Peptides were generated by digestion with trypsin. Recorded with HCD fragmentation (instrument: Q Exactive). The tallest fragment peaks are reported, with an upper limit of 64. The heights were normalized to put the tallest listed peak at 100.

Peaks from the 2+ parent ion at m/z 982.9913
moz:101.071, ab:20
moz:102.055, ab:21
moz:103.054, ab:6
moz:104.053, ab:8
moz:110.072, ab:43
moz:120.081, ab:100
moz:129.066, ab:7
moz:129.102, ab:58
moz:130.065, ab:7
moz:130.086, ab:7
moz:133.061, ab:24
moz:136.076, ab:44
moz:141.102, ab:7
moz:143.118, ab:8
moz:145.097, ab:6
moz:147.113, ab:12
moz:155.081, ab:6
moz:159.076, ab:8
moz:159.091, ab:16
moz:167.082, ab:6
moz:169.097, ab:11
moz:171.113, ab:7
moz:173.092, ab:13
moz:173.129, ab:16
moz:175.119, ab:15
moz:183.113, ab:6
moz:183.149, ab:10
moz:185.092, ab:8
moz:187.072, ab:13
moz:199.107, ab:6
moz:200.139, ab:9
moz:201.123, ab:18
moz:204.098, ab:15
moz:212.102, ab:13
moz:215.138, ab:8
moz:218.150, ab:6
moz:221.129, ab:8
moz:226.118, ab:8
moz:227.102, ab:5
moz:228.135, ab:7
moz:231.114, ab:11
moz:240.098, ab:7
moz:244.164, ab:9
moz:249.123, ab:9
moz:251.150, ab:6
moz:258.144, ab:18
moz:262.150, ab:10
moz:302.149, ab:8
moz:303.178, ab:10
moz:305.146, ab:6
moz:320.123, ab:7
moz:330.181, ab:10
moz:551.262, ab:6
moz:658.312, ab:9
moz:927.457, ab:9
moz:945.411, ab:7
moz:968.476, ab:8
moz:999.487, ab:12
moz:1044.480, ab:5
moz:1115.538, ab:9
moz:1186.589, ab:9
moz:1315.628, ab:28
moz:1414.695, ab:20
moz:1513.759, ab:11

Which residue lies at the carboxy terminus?
N = asparagine.

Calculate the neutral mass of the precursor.
1963.968 Da [(m/z − 1.00728) × 2].

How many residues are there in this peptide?
Residue count: 18.

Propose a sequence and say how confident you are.
SLGISPFHEFAEVVFTAN - 99%

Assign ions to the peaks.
[(120.081, "imm F"), (110.072, "imm H"), (1315.628, "b12+"), (133.061, "y1+"), (102.055, "imm E"), (1414.695, "b13+"), (201.123, "b2+"), (258.144, "b3+"), (173.129, "a2+"), (204.098, "y2+"), (173.092, "int TA"), (187.072, "y2-NH3+"), (231.114, "int FT-H2O"), (1513.759, "b14+"), (249.123, "int FT"), (1115.538, "b10+"), (658.312, "b12++"), (1186.589, "b11+"), (221.129, "int FT-CO"), (968.476, "b9+"), (143.118, "int LG-CO"), (185.092, "int SP"), (171.113, "int LG"), (305.146, "y3+"), (155.081, "int TA-H2O"), (145.097, "int TA-CO"), (167.082, "int SP-H2O"), (183.113, "b2-H2O+")]

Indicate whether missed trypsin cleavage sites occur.
None present.

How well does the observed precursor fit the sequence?
Theory gives m/z 982.9913; the error is then 0.0 ppm.